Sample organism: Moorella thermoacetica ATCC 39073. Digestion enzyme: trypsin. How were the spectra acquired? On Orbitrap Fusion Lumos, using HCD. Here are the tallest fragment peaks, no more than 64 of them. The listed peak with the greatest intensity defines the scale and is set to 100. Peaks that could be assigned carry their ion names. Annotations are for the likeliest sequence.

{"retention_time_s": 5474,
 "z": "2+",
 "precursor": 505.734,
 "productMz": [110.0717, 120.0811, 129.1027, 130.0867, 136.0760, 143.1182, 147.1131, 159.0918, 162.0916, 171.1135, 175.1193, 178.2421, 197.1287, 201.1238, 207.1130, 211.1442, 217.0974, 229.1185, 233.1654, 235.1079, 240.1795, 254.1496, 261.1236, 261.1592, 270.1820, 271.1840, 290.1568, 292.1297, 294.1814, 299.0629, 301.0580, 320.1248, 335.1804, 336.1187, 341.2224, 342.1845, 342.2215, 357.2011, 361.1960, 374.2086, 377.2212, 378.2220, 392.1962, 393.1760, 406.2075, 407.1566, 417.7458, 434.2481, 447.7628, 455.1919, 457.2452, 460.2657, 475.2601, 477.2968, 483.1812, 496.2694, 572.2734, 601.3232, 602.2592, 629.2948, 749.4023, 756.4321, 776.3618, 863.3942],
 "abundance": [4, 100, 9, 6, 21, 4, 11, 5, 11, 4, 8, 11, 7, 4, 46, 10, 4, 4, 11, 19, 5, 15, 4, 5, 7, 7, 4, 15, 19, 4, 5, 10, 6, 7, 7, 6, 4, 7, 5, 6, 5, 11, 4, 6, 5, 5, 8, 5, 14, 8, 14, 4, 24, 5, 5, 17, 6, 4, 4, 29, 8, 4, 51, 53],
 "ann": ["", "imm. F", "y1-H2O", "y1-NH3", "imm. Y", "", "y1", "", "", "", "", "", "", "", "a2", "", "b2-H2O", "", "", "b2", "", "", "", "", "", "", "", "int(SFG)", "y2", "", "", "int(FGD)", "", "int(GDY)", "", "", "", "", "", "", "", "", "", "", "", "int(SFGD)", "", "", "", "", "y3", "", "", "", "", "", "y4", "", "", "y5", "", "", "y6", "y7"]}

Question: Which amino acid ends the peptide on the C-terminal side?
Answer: Lysine (K).

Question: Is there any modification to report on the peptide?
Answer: None.

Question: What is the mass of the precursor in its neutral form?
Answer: 1009.453 Da. Working: subtract the proton mass 1.00728 from the m/z, then multiply by 2.

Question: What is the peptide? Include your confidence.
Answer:
  FSFGDYFK: 99%